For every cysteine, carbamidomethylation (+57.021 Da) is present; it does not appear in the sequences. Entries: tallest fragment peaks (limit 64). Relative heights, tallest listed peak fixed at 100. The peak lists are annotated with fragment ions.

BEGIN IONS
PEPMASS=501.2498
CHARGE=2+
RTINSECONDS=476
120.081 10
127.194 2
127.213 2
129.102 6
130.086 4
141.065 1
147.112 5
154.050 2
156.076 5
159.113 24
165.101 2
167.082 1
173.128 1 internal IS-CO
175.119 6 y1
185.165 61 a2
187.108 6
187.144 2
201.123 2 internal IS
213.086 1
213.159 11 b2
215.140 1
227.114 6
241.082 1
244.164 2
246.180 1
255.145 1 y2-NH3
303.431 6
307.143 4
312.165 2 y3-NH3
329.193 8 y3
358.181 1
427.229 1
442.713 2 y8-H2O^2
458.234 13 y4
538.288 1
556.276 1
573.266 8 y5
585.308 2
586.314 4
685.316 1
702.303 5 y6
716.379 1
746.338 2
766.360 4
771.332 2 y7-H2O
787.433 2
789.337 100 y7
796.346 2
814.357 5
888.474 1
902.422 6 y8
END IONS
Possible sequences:
1. VISEDEGPR, probability 99%
PTMs: none
Calculated monoisotopic mass: 1000.4825 Da
Precursor mass error: +2.5 ppm
Share of listed intensity explained: 65%
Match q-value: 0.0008
Residues the ladder does not order: G7-P8

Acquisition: The sample was digested using trypsin. Fragmentation: HCD.